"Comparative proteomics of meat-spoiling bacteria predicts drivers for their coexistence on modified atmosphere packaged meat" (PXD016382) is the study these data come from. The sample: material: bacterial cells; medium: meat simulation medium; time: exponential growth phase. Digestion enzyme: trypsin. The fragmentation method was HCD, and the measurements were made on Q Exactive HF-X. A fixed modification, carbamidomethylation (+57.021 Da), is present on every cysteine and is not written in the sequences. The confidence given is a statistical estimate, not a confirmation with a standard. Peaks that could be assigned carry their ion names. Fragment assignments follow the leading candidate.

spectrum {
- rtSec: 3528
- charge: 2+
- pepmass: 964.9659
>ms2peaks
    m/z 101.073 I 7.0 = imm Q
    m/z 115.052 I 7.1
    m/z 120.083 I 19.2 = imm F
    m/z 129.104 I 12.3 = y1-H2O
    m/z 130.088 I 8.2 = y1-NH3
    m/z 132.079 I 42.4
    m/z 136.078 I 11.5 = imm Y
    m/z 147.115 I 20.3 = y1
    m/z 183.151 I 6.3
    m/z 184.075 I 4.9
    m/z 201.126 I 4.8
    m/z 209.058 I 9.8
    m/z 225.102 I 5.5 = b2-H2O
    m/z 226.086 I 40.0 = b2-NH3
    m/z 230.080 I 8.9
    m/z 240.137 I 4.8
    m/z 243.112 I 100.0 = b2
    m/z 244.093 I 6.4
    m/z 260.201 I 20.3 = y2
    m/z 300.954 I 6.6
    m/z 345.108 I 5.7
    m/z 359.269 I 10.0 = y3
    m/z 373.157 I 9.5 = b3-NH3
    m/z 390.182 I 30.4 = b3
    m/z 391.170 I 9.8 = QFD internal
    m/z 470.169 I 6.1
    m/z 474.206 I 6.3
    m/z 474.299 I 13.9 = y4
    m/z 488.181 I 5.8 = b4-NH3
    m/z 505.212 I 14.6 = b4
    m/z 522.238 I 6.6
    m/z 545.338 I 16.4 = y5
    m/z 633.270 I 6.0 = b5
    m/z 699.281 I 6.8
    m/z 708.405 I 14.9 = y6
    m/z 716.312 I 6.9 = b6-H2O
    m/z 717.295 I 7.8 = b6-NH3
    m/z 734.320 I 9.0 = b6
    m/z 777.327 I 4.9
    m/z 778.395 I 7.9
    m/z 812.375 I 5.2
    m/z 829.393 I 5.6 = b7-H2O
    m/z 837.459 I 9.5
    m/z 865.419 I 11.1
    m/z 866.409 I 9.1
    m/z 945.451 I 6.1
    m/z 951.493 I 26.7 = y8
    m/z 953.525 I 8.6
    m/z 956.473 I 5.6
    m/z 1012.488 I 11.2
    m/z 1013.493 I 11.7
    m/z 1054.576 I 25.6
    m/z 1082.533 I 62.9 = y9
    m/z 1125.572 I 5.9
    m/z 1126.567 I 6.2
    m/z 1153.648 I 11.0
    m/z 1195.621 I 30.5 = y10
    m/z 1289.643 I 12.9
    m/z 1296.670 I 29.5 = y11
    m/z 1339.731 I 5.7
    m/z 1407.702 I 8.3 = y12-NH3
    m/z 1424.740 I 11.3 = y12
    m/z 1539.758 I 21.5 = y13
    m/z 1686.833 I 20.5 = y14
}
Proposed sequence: NQFDQTIMNEYADVLK
Chance of being right: 90%
Runners-up: none close
Modified residues: none | Molecular formula: C84H129N21O29S | Calculated monoisotopic mass: 1927.8986 Da | Cleavages seen: 13 of 15 | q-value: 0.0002 | Order not fixed by the main ion series: N1-Q2, N9-E10